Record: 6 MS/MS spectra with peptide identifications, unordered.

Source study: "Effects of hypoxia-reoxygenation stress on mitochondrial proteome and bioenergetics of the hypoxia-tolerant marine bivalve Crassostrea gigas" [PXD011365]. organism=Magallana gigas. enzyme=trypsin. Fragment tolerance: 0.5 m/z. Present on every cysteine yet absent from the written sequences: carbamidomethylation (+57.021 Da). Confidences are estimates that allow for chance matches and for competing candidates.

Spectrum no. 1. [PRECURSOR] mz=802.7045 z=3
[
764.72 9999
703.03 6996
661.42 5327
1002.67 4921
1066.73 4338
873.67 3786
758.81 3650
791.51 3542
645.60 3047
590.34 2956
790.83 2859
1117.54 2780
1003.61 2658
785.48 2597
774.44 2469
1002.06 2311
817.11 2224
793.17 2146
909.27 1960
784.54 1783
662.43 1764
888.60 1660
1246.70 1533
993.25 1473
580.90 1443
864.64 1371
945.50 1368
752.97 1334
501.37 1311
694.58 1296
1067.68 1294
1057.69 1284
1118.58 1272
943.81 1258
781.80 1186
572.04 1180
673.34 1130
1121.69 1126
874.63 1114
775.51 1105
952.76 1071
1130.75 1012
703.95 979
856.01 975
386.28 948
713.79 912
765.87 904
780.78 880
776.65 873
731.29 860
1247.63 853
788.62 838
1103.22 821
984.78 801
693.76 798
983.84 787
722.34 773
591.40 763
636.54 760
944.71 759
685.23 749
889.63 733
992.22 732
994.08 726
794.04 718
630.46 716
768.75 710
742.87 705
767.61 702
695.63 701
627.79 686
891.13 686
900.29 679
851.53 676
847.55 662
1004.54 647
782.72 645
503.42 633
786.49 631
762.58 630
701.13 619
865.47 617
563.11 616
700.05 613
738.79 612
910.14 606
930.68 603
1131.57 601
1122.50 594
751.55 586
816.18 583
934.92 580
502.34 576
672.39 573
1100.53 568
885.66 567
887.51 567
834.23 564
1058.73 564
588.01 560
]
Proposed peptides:
#1 DGTKRDEQTEEDGGNLASVEQK (confident)
Bonds covered: 14 of 21
Labelled peaks: 503.42 y4, 590.34 y5, 661.42 y6, 774.44 y7, 888.60 y8, 945.50 y9, 1002.67 y10, 1246.70 y12, 764.72 y21^3, 673.34 b6, 580.90 b10^2, 645.60 b11^2, 703.03 b12^2, 731.29 b13^2, 817.11 b15^2, 873.67 b16^2, 909.27 b17^2, 952.76 b18^2, 1002.06 b19^2, 1066.73 b20^2, 1130.75 b21^2, 386.28 y3-H2O, 785.48 b7-NH3, 864.64 b16-H2O^2, 1057.69 b20-H2O^2, 1121.69 b21-H2O^2, 1117.54 y11 or y20^2, 591.40 y5 iso1, 662.43 y6 iso1, 775.51 y7 iso1, 786.49 b7-NH3 iso1, 889.63 y8 iso1, 1003.61 y10 iso1, 1247.63 y12 iso1

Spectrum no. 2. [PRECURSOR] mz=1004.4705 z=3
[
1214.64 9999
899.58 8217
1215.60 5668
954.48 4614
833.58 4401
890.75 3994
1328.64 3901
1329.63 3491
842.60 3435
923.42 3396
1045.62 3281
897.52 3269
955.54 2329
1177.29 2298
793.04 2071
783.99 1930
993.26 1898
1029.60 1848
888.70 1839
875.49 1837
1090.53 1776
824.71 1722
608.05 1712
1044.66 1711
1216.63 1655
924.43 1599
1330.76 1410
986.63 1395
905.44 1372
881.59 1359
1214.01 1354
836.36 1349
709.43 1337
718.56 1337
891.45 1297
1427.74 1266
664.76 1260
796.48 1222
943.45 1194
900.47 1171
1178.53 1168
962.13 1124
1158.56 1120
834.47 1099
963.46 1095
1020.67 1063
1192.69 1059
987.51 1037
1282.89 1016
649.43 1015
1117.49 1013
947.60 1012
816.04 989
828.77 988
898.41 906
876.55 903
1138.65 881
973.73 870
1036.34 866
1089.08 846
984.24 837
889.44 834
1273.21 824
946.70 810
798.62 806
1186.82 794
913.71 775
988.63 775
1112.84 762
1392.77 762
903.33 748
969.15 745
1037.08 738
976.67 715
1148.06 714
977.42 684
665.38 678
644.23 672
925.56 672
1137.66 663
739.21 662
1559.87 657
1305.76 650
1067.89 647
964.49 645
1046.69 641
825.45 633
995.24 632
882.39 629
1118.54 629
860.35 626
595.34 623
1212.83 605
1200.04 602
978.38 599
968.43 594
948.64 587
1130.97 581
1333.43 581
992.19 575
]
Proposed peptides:
#1 RQTTDSFSPGTGSMMVNPYPDFFTSLK (confident)
Bonds covered: 9 of 26
Labelled peaks: 595.34 y5, 954.48 y8, 1117.49 y9, 1214.64 y10, 608.05 y10^2, 1328.64 y11, 1427.74 y12, 836.36 b7, 923.42 b8, 793.04 b15^2, 842.60 b16^2, 899.58 b17^2, 1029.60 b19^2, 1282.89 b23^2, 905.44 b8-H2O, 783.99 b15-H2O^2, 833.58 b16-H2O^2, 1020.67 b9 or b19-H2O^2, 924.43 b8 iso1, 955.54 y8 iso1, 1118.54 y9 iso1, 1215.60 y10 iso1, 1329.63 y11 iso1

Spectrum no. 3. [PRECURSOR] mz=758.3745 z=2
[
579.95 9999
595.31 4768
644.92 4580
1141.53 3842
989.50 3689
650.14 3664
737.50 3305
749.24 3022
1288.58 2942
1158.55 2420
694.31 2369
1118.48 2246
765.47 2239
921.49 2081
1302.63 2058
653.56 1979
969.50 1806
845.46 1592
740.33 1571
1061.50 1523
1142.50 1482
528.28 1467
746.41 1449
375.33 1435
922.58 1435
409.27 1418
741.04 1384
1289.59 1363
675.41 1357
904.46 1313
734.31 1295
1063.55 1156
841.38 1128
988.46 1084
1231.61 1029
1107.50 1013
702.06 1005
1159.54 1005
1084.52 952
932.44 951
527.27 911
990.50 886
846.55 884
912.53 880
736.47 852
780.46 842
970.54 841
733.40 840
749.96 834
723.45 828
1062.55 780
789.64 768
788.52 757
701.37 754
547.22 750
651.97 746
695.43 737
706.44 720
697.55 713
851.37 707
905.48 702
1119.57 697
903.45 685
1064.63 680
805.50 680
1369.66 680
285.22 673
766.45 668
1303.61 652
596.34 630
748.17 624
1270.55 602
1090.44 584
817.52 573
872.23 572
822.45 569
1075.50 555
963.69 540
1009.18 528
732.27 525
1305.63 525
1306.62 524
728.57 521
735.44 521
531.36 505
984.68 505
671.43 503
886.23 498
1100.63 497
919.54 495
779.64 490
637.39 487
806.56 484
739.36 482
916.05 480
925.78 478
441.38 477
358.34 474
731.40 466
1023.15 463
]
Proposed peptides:
#1 NLFGDGFAVWYAR (confident)
Bonds covered: 11 of 12
Labelled peaks: 409.27 y3, 595.31 y4, 694.31 y5, 765.47 y6, 912.53 y7, 969.50 y8, 1084.52 y9, 1141.53 y10, 1288.58 y11, 644.92 y11^2, 701.37 y12^2, 375.33 b3, 547.22 b5, 822.45 b8, 921.49 b9, 1107.50 b10, 1270.55 b11, 733.40 b7-H2O, 734.31 b7-NH3, 903.45 b9-H2O, 904.46 b9-NH3, 1090.44 b10-NH3, 749.24 p-H2O^2, 596.34 y4 iso1, 695.43 y5 iso1, 735.44 b7-NH3 iso1, 766.45 y6 iso1, 905.48 b9-NH3 iso1, 922.58 b9 iso1, 970.54 y8 iso1, 1142.50 y10 iso1, 1289.59 y11 iso1

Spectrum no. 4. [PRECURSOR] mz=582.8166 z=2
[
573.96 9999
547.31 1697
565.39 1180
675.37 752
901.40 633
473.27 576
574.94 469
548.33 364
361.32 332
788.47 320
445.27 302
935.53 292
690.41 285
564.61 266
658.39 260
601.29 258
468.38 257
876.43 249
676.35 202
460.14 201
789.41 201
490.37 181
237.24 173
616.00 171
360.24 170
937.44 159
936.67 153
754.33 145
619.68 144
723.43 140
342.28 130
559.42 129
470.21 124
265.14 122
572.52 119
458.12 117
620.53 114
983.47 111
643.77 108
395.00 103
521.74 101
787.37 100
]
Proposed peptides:
#1 QTFLQGETIK (confident)
Bonds covered: 4 of 9
Labelled peaks: 361.32 y3, 547.31 y5, 788.47 y7, 935.53 y8, 468.38 y8^2, 601.29 b5-NH3, 573.96 p-H2O^2, 548.33 y5 iso1, 789.41 y7 iso1, 936.67 y8 iso1

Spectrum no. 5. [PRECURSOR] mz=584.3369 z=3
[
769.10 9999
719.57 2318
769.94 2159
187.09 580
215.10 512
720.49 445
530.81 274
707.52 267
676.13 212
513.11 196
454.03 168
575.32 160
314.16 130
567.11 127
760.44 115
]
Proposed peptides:
#1 TLVSEEVEQLHLILK (fairly confident)
Bonds covered: 3 of 14
Labelled peaks: 676.13 y11^2, 769.10 y13^2, 215.10 b2, 314.16 b3, 719.57 y12^2 or y6-NH3

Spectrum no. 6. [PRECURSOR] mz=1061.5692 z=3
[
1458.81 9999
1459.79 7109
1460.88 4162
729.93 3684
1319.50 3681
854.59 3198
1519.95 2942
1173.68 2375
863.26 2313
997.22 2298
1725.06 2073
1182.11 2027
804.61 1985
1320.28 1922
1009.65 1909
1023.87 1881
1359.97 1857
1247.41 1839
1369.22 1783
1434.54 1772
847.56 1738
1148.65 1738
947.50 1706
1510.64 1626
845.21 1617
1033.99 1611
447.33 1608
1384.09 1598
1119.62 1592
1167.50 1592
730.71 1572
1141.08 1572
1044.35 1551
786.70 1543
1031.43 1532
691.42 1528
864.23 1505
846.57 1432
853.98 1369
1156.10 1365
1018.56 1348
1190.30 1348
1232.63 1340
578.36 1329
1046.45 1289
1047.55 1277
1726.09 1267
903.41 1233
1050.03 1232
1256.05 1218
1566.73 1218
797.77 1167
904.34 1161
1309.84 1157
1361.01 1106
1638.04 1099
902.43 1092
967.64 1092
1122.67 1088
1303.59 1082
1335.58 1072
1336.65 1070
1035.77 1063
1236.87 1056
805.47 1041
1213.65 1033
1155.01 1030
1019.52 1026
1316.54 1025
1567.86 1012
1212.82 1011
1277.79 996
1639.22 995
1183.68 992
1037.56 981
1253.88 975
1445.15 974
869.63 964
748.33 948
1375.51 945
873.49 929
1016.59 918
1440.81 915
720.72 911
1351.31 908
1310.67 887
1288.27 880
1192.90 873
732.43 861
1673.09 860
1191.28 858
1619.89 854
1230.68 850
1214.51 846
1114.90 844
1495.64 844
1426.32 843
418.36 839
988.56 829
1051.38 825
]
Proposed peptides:
#1 VTKPIEDALQTSQVTLPEITDVILMGGGTR (fairly confident)
Bonds covered: 12 of 29
Labelled peaks: 447.33 y5, 578.36 y6, 691.42 y7, 804.61 y8, 1018.56 y10, 1119.62 y11, 1232.63 y12, 1458.81 y14, 729.93 y14^2, 786.70 y15^2, 1673.09 y16, 854.59 b8, 967.64 b9, 1725.06 b16, 863.26 b16^2, 1190.30 b22^2, 1303.59 b24^2, 1440.81 y14-H2O, 805.47 y8 iso1, 1019.52 y10 iso1, 1459.79 y14 iso1, 1726.09 b16 iso1